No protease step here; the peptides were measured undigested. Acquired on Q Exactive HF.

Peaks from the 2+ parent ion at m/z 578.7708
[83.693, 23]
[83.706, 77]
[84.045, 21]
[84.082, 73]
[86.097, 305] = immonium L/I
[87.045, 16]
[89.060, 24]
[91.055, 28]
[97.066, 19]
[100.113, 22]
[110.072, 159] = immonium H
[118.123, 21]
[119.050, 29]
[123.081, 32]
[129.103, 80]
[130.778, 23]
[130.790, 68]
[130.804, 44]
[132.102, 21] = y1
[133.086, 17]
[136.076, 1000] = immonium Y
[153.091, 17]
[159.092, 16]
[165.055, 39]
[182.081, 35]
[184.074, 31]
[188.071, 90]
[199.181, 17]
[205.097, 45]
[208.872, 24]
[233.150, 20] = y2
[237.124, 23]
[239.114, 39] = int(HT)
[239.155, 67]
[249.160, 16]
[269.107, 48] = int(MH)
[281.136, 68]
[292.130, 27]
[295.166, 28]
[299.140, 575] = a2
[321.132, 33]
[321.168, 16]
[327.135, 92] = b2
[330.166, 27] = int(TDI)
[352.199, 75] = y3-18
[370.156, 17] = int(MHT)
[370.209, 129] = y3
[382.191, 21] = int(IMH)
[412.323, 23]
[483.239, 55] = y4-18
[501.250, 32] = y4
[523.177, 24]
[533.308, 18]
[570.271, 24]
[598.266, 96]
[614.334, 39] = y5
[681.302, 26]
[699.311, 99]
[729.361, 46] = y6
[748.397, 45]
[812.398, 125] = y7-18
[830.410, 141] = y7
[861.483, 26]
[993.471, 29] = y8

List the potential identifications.
1. YYTDIMHTL (prob. 99%)

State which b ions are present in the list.
b2.

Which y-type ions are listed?
y1, y2, y3, y4, y5, y6, y7 and y8.